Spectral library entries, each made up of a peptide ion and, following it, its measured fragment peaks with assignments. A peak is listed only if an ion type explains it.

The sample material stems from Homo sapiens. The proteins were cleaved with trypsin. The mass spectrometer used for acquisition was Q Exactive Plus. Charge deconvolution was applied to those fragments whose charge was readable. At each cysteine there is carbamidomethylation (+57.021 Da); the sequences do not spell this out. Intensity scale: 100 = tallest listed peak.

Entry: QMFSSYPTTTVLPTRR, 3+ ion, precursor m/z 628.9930
(101.07 1) [a1]
(120.08 33) [Imm-F]
(136.08 9) [Imm-Y]
(173.13 8) [int. TV-CO]
(175.12 5) [y1]
(201.12 7) [int. TV]
(232.11 7) [a2]
(242.10 8) [b2-H2O]
(243.08 1) [b2-NH3]
(260.11 6) [b2]
(390.15 7) [b3-NH3]
(407.18 2) [b3]
(477.18 2) [b4-NH3]
(529.32 4) [y4]
(804.43 3) [y14-H2O^2]
(1141.67 63) [y10]
(1304.73 22) [y11]
(1391.77 46) [y12]
(1460.78 2) [y13-H2O]
(1478.80 67) [y13]
(1625.86 100) [y14]
(1756.91 9) [y15]
Reliability: near certain, 99%